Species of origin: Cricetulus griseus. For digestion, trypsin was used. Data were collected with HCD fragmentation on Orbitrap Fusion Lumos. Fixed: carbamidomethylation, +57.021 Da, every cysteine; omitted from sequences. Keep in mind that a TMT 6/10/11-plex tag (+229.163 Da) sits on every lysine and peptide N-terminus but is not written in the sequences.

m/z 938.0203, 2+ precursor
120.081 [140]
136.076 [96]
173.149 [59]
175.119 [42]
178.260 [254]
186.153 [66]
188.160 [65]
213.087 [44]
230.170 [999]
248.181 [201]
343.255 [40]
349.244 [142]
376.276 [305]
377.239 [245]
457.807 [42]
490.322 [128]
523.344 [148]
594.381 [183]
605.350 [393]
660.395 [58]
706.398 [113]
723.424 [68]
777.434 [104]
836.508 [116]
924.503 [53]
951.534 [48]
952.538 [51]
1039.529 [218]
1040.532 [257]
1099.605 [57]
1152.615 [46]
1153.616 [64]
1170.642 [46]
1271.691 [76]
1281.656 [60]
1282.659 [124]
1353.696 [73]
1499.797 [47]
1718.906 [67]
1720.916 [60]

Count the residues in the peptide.
Number of residues: 12.

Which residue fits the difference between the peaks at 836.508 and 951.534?
Spacing 115.026 -> aspartate (D), residue mass 115.027.

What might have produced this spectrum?
  FLDTAFDLEAFK, 0.99

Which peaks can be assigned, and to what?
[(120.081, "immonium F"), (230.170, "intact tag"), (349.244, "a1"), (376.276, "y1"), (377.239, "b1"), (490.322, "b2"), (523.344, "y2"), (594.381, "y3"), (605.350, "b3"), (706.398, "b4"), (723.424, "y4"), (777.434, "b5"), (836.508, "y5"), (924.503, "b6"), (951.534, "y6"), (952.538, "y6+i"), (1039.529, "b7"), (1040.532, "b7+i"), (1152.615, "b8"), (1153.616, "b8+i"), (1281.656, "b9")]

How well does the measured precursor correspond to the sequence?
The mass error is +1.5 ppm, as the calculated m/z is 938.0188.